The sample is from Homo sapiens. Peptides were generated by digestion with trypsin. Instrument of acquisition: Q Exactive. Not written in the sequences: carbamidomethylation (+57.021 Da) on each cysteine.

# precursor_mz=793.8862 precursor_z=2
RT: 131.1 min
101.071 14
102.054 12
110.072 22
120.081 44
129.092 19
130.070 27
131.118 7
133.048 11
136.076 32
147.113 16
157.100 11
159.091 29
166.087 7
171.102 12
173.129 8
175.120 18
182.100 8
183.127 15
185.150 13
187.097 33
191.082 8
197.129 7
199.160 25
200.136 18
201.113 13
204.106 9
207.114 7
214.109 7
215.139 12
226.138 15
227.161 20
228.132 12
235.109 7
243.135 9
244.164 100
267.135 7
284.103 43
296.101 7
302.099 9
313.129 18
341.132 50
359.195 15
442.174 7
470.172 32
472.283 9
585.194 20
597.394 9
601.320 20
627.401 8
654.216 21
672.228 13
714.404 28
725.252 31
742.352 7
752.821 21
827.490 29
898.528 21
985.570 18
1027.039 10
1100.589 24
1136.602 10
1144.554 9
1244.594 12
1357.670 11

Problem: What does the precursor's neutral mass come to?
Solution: Neutral mass = 2 × (m/z − 1.00728) = 1585.758 Da.

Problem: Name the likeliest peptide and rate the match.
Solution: WNGEDSALLELDPK
Assignment confidence: near certain, 99%

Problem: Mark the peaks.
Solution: y1 (147.11), y2 (244.16), y3 (359.20), y4 (472.28), y5 (601.32), y6 (714.40), y7 (827.49), y8 (898.53), y9 (985.57), y10 (1100.59), b2-NH3 (284.10), b4-NH3 (470.17), b5-NH3 (585.19), b6-NH3 (672.23), int GED (302.10), imm E (102.05), imm W (159.09)

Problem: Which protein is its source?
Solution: Mucin-5B (MUC5B, Q9HC84), residues 185 to 198.